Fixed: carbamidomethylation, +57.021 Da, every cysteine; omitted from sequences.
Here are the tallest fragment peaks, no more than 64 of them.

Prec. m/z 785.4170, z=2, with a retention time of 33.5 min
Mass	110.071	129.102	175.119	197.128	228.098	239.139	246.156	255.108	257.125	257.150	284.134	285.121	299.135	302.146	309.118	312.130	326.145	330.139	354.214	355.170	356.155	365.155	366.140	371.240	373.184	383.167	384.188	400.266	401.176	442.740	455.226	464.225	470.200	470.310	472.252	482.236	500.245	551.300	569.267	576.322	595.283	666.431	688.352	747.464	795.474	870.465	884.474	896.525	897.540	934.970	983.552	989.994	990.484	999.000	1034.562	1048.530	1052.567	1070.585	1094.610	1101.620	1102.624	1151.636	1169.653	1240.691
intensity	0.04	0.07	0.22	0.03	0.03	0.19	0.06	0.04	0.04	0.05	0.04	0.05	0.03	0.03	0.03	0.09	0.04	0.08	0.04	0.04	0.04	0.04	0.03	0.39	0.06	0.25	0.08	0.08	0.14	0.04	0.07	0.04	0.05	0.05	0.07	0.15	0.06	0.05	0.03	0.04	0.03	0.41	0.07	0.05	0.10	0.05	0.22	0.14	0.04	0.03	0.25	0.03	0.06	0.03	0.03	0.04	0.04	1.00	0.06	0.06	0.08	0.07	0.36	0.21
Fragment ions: 175.119 (y(1) +R); 371.240 (y(3) +PV); 470.310 (y(4) +V); 666.431 (y(6) +PV); 795.474 (y(7) +E); 896.525 (y(8) +T); 983.552 (y(9) +S); 1070.585 (y(10) +S); 1169.653 (y(11) +V); 1240.691 (y(12) +A); 330.139 (b(5)); 401.176 (b(6) +A); 500.245 (b(7) +V); 354.214 (y(3)-NH3); 1052.567 (y(10)-H2O); 1151.636 (y(11)-H2O); 576.322 (y(11)-H2O++); 312.130 (b(5)-H2O); 383.167 (b(6)-H2O); 482.236 (b(7)-H2O); 569.267 (b(8)-H2O); 302.146 (a(5)); 373.184 (a(6)); 472.252 (a(7)); 197.128 (internal-PV); 257.125 (internal-GGAA)
Suggested sequence: GSGGAAVSSTEPVVPVR
Conf.: confident
Other candidates: nothing close
Chemical formula: C66H112N20O24
Error: +2.3 ppm
Backbone bonds with an ion: 10 of 16
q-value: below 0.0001
Protein: Long-chain-fatty-acid-CoA ligase (FRAAL5272, Q0RF46)
Taxon: Frankia alni
Measured neutral mass: 1568.819 Da
Residues whose order the peaks leave open: G1-A5, P12-V13, P15-V16

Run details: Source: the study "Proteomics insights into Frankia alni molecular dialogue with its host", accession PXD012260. Species sampled: Frankia alni ACN14a. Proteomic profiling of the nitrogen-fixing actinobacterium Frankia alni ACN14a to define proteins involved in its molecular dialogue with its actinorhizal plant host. The sample: strain: ACN14a. Peptides were produced with trypsin as the protease. Mass spectrometer: Q Exactive.